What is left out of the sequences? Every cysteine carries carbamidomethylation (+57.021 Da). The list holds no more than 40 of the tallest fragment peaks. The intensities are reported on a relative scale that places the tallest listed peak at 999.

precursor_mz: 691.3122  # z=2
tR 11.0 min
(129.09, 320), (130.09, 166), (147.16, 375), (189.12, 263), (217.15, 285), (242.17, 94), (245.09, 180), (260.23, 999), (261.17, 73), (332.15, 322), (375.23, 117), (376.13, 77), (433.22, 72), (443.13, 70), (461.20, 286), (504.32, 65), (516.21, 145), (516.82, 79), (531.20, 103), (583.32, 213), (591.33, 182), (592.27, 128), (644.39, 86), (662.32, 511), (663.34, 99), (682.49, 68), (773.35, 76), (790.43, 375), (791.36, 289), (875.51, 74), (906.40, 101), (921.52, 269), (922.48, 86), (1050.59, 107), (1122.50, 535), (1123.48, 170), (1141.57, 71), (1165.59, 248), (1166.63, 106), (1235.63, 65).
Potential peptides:
* SEDEMKASEDLK (prob. 99%)
Modifications: none
Explained intensity: 83%
Cleavages seen: 10 of 11
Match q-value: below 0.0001
From protein: Myoglobin (MB, P02144)
Protein positions: 52-63
Protein's organism: Homo sapiens
Assigned peaks: 129.09 = y(1)-H2O, 147.16 = y(1), 189.12 = a(2), 217.15 = b(2), 242.17 = y(2)-H2O, 260.23 = y(2), 332.15 = b(3), 375.23 = y(3), 433.22 = a(4), 443.13 = b(4)-H2O, 461.20 = b(4), 504.32 = y(4), 516.82 = y(9)-H2O 2+, 583.32 = y(10) 2+, 591.33 = y(5), 592.27 = b(5), 644.39 = y(6)-H2O, 662.32 = y(6), 663.34 = y(6) 13C, 682.49 = parent-H2O 2+, 790.43 = y(7), 921.52 = y(8), 922.48 = y(8) 13C, 1050.59 = y(9), 1122.50 = b(10), 1123.48 = b(10) 13C, 1165.59 = y(10), 1166.63 = y(10) 13C, 1235.63 = b(11)

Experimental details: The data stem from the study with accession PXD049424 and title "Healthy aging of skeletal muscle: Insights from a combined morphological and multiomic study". Sample from Homo sapiens. The sample: material: skeletal muscle biopsy; clinical group: healthy (no neuromuscular disorder); extract: whole tissue protein lysate, tryptic digest. Proteins were cut into peptides with trypsin. Measured on Orbitrap Fusion Lumos (HCD). The fragment scans are low resolution (about ±0.5 m/z).